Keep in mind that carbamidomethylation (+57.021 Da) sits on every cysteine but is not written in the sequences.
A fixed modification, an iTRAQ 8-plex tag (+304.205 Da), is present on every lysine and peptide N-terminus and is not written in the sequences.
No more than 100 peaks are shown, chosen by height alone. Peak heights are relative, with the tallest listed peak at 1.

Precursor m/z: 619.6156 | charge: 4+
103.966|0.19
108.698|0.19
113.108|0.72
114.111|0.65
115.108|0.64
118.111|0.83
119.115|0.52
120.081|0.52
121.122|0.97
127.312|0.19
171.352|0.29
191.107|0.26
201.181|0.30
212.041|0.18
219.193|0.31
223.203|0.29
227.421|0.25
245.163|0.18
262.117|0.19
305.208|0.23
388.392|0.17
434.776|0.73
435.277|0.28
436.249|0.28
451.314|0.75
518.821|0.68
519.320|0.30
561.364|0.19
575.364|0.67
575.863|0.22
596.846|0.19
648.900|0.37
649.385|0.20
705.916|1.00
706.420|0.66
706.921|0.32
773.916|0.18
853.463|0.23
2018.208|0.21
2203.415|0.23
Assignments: 451.31 [y(1)] | 853.46 [y(4)] | 436.25 [b(1)] | 434.78 [b(2)(2+)] | 518.82 [b(4)(2+)] | 575.36 [b(5)(2+)] | 648.90 [b(6)(2+)] | 705.92 [b(7)(2+)] | 262.12 [int(FN)] | 305.21 [tag ion] | 113.11 [reporter ion] | 114.11 [reporter ion] | 115.11 [reporter ion] | 118.11 [reporter ion] | 119.12 [reporter ion] | 121.12 [reporter ion] | 435.28 [b(2)(2+) iso1] | 519.32 [b(4)(2+) iso1] | 575.86 [b(5)(2+) iso1] | 706.42 [b(7)(2+) iso1] | 706.92 [b(7)(2+) iso2]
Candidate sequences:
- MKPALFNVLCEIK 99%
Elemental formula: C92[13C]21H191N26[15N]3O27S2 | Mass error: -7.6 ppm | Explained intensity: 71% | Bond coverage: 8 of 12 | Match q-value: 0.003 | Observed mass: 2474.433 Da

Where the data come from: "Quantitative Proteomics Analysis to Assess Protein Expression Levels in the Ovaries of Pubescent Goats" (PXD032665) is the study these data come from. Taxon: Capra hircus. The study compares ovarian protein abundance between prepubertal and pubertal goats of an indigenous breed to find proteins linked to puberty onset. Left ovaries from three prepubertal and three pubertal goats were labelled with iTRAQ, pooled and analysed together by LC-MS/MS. Conditions of this sample: strain: Anhui white goat; material: ovary; itraq mix: prepubertal and pubertal ovaries. The protease used was trypsin. Data were collected on Q Exactive HF.